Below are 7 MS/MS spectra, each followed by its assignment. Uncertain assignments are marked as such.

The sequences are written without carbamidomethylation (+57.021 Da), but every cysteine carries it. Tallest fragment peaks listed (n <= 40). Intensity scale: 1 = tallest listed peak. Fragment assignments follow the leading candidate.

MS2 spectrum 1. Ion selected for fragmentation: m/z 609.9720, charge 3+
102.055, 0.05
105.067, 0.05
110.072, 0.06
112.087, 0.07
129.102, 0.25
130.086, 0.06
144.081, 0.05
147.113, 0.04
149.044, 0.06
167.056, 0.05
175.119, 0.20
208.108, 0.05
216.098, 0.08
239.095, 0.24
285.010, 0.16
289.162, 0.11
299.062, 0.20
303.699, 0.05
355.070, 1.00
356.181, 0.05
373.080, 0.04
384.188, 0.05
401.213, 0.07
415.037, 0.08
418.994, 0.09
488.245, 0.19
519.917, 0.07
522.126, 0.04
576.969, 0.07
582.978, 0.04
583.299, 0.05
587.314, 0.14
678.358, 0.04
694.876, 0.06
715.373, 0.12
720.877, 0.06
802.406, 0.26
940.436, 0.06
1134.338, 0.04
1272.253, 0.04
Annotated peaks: -
What it could be: unidentified

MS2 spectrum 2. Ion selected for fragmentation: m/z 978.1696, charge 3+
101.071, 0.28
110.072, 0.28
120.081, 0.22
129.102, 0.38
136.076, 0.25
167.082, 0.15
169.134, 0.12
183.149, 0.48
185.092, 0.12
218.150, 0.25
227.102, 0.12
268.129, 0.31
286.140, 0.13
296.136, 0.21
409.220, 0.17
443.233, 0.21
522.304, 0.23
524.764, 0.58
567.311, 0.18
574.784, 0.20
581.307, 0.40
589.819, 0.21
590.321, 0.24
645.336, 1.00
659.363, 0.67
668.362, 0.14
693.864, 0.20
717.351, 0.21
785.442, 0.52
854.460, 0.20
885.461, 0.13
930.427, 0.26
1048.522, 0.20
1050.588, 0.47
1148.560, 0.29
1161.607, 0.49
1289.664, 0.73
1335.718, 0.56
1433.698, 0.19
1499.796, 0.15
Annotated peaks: 101.071 (Q immonium); 110.072 (H immonium); 129.102 (y1-H2O); 136.076 (Y immonium); 167.082 (int. PS-H2O); 185.092 (int. PS); 218.150 (y2); 227.102 (int. PE); 268.129 (int. PST-H2O); 286.140 (int. PST); 296.136 (b3); 409.220 (b4); 443.233 (b8^2+); 522.304 (b5); 524.764 (b9^2+); 574.784 (y10^2+); 581.307 (b10^2+); 645.336 (b11^2+); 659.363 (b6); 668.362 (y13-H3PO4^2+); 693.864 (b12^2+); 717.351 (y13^2+); 785.442 (y7); 854.460 (y8-H3PO4); 885.461 (b8); 1048.522 (b9); 1050.588 (y10-H3PO4); 1148.560 (y10); 1161.607 (b10); 1289.664 (b11); 1335.718 (y13-H3PO4); 1433.698 (y13); 1499.796 (b13)
What it could be:
1) TGHILHPEYLQPLPSTPVS(ph)PIELDAK	0.99

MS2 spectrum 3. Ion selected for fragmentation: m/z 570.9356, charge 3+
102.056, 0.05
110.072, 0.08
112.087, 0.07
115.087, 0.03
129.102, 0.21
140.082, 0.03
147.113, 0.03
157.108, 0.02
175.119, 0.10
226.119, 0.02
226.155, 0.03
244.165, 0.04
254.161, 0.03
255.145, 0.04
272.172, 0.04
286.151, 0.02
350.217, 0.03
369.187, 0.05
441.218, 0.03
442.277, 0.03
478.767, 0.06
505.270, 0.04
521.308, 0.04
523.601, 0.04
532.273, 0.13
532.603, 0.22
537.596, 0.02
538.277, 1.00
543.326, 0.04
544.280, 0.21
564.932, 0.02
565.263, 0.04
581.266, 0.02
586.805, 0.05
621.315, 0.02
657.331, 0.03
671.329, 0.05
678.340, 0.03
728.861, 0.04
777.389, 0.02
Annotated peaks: 102.056 (E immonium); 112.087 (R-NH3 immonium); 157.108 (y1-H2O); 175.119 (y1); 254.161 (y2-H2O); 255.145 (y2-NH3); 272.172 (y2); 286.151 (int. ER); 350.217 (y6^2+); 441.218 (b4-H3PO4); 442.277 (y4); 478.767 (y8^2+); 538.277 (precursor-H3PO4^3+); 543.326 (y5); 564.932 (precursor-H2O^3+); 565.263 (precursor-NH3^3+); 586.805 (y10^2+); 621.315 (y11-H3PO4^2+); 671.329 (b12-H3PO4^2+); 678.340 (y12-H3PO4^2+); 728.861 (y13-H3PO4^2+)
What it could be:
1) RTNS(ph)SEQERTGLPR	0.90
2) RT(ph)NSSEQERTGLPR	0.05
The fragments leave the site open.

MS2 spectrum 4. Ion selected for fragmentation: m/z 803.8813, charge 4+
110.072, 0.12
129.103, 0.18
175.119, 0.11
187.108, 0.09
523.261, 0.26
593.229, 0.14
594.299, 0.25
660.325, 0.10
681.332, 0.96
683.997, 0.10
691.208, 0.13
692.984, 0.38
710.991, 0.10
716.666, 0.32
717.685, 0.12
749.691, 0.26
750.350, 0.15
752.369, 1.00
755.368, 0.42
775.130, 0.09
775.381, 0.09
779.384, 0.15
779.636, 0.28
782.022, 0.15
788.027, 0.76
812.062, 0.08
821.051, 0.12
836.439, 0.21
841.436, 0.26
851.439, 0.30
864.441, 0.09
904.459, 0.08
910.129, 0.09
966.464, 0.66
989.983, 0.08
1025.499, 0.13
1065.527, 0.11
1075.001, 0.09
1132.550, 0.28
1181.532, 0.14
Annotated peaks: -
What it could be: no confident match

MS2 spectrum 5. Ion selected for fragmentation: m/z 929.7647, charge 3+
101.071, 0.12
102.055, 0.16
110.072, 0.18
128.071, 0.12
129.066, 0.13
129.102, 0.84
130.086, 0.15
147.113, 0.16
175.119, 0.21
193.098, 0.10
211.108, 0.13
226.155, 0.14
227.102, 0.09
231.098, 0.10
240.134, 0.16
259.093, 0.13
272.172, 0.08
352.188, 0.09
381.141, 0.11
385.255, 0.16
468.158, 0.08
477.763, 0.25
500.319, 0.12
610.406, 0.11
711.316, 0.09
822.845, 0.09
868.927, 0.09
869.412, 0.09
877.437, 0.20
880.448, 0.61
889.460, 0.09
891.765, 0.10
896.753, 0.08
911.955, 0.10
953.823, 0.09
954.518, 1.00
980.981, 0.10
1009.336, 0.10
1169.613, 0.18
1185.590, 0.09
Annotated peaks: -
What it could be: none found

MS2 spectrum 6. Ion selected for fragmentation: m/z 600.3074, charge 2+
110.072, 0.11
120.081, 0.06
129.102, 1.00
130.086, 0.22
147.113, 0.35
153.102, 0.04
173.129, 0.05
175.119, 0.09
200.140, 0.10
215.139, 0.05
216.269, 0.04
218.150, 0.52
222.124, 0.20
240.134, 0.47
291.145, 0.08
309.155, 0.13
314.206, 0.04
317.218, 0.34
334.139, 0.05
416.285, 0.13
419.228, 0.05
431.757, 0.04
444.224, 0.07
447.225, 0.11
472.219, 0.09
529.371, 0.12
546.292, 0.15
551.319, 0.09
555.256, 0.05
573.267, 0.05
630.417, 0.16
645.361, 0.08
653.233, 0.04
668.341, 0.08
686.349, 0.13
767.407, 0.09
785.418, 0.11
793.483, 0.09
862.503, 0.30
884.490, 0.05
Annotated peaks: -
What it could be: no reliable match

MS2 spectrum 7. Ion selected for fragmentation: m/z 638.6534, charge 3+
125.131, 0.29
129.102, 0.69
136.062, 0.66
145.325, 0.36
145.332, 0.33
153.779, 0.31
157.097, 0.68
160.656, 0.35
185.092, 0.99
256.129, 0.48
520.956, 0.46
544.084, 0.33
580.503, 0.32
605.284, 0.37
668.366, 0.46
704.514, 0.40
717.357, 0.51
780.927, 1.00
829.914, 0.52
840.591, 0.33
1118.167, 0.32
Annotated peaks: -
What it could be: not identified

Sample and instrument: The material is from Homo sapiens. MS/MS acquired on Q Exactive HF.